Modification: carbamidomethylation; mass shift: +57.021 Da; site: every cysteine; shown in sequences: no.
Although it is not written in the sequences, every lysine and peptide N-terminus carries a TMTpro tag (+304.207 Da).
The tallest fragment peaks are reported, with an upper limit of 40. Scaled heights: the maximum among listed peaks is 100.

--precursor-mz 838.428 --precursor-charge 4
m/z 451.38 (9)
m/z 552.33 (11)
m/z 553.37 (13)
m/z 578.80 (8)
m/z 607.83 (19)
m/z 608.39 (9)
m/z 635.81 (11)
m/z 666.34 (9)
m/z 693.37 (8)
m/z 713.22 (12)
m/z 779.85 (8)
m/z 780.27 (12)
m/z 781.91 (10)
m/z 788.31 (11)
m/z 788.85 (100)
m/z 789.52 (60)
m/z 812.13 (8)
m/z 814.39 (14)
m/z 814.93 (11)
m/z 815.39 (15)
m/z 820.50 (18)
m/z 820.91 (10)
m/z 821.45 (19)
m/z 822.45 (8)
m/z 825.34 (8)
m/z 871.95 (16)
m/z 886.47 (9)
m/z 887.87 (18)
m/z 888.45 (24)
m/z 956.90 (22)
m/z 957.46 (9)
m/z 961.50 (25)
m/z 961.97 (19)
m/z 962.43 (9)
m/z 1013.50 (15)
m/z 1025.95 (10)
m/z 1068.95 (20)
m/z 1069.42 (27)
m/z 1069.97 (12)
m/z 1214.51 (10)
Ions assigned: b11++ 788.85 | y16++ 1069.42 | y14++ 961.50 | y13++ 888.45 | y12++ 814.39 | a2+ 553.37 | y16+++ 713.22 | b8+ 1214.51 | y15++ 1025.95 | b5+ 886.47 | y1+ 451.38 | y8++ 578.80 | y10++ 693.37
Plausible peptides:
1) EFFGTSQLSQFM(+15.99)DQNNPLSGLTHK - 0.90
Chemical formula: C136[13C]14H230N34[15N]4O46S | Theoretical neutral mass: 3349.6898 Da | Share of listed intensity explained: 40% | Cleavages seen: 9 of 23 | From protein: DNA-directed RNA polymerase subunit beta (rpoB, A0A291QE99) | Protein positions: 415-438 | Protein's organism: Streptomyces formicae

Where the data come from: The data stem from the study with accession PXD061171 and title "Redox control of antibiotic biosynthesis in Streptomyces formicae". Organism(s): Streptomyces formicae. The digesting enzyme was trypsin. Instrument used: Orbitrap Eclipse. Fragmentation used: CID. Fragment m/z values are accurate only to about 0.5.